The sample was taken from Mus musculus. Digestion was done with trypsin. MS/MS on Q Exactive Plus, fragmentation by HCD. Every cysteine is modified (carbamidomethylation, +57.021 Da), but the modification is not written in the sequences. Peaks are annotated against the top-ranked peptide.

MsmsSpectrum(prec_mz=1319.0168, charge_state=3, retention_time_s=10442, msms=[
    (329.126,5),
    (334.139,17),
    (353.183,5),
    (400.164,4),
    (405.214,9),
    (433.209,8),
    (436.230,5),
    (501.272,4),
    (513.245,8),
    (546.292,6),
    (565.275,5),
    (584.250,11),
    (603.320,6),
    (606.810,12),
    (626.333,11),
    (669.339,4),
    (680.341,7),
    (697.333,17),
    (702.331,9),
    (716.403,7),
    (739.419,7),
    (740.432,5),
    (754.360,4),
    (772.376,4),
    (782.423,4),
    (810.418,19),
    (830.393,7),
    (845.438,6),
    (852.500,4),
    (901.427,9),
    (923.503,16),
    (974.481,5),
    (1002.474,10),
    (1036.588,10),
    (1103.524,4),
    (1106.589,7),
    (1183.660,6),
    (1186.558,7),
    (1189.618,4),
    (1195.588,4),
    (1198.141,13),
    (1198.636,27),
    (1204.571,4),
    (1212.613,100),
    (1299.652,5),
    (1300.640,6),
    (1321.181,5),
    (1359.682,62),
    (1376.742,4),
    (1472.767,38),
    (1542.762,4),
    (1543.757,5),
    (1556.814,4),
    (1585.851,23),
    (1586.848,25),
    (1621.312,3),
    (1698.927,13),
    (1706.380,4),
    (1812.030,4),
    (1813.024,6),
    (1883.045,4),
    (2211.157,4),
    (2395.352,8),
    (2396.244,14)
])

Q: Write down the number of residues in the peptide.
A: Number of residues: 36.

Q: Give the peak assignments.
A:
mz,ion
329.126,internal PAC
334.139,b3
353.183,internal PSPA
400.164,internal PACA
405.214,a4
433.209,b4
436.230,y3
546.292,b5
565.275,y4
584.250,internal PSPACA
603.320,b6
606.810,y10++
626.333,internal PACALL
680.341,y11++
702.331,y5
716.403,b7
830.393,y6
845.438,b8
901.427,y7
974.481,b9
1002.474,y8
1103.524,b10
1186.558,b11-H2O
1189.618,y21-NH3++
1195.588,y10-NH3
1198.141,y21++
1198.636,y21++ isotope
1204.571,b11
1212.613,y10
1299.652,b12-H2O
1359.682,y11
1472.767,y12
1542.762,b15-H2O
1543.757,b15-H2O isotope
1585.851,y13
1586.848,y13 isotope
1698.927,y14
1812.030,y15
1813.024,y15 isotope
1883.045,y16
2211.157,y19

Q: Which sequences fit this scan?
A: FADVLGLEEETLGSVPSPACALLLLFPLTAQHENFR (0.99)

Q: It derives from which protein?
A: Ubiquitin carboxyl-terminal hydrolase isozyme L1 (Uchl1, Q9R0P9), residues 28 to 63.

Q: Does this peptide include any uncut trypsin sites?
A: There are none.

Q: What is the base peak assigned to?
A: The ion y10 gives the peak at m/z 1212.613; it corresponds to the last 10 residues (PLTAQHENFR), charge 1+.

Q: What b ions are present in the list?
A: b3, b4, b5, b6, b7, b8, b9, b10 and b11.